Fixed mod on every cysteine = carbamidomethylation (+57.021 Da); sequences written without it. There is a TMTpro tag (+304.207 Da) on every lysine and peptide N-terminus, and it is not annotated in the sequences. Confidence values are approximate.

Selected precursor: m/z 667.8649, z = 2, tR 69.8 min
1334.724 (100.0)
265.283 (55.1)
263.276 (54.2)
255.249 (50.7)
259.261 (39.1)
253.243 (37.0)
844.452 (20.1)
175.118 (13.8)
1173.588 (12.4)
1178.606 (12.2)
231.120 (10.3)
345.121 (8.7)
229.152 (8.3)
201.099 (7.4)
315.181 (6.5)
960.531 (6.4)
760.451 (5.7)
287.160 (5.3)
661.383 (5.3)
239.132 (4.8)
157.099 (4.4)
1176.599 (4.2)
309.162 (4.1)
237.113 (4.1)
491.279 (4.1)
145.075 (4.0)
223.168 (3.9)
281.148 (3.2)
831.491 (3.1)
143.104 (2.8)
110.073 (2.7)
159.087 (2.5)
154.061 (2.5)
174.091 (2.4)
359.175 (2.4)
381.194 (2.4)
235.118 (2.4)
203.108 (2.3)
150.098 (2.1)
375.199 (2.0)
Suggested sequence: ADIGVAEAER
Conf.: probable, 85%
Other candidates: none of these - unlikely, 15%
Monoisotopic mass: 1333.7162 Da
Error: -0.7 ppm
Stretches of unproven order: A1-D2, I3-G4, A8-E9
Fragment assignments: 175.118 [y1] | 375.199 [y3] | 491.279 [b2] | 661.383 [b4] | 760.451 [b5] | 831.491 [b6] | 844.452 [y8] | 960.531 [b7] | 1334.724 [prec]

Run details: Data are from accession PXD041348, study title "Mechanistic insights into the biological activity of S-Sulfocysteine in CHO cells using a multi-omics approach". The sample was prepared from Cricetulus griseus. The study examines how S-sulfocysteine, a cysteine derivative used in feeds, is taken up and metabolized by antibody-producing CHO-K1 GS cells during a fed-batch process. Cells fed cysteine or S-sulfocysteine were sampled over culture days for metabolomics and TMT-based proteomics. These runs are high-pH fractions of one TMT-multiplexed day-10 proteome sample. Sample details: run type: fraction series; strain: CHO-K1 GS; material: cells; extract: tryptic peptides, high pH reversed-phase fraction; fraction: fraction 1. Proteins were cut into peptides with trypsin. Recorded on timsTOF Pro.